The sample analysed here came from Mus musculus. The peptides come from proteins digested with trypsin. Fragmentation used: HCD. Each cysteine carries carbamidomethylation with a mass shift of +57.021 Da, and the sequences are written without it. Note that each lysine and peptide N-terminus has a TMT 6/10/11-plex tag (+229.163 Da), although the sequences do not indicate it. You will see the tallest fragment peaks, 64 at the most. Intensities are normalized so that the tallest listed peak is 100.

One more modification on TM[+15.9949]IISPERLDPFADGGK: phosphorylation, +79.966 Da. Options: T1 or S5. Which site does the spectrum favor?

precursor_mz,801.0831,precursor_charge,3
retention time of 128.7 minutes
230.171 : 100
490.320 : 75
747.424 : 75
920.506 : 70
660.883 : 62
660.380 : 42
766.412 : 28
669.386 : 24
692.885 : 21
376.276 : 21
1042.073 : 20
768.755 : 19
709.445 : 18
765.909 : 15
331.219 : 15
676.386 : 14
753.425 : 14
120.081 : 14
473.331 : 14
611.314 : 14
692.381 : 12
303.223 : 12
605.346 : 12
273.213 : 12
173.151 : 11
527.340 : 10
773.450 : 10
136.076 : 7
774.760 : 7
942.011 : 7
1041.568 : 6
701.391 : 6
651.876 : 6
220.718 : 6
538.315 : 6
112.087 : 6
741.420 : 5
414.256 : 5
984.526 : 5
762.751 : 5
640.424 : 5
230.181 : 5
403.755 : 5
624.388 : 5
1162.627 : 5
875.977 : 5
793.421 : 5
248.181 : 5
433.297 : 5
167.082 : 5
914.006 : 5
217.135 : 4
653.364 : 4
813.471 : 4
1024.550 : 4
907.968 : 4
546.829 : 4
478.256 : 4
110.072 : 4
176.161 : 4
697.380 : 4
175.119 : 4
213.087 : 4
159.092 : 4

A modification at S5 accounts for b1 at 331.219 and b2 at 478.256, whereas one at T1 does not. S5 is the modified position, so the peptide reads TM[+15.9949]IIS[+79.9663]PERLDPFADGGK.

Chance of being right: 99%
Peak assignments: 112.087 Imm-R-NH3; 120.081 Imm-F; 230.171 intact tag; 303.223 a1; 331.219 b1; 376.276 y1; 414.256 b2-CH4SO; 433.297 y2; 478.256 b2; 490.320 y3; 527.340 b3-CH4SO; 605.346 y4; 611.314 int(PERLD); 640.424 b4-CH4SO; 676.386 y5; 692.381 b10-H3PO4++; 765.909 y12++; 766.412 y12++ isotope; 773.450 b5-H3PO4; 920.506 y7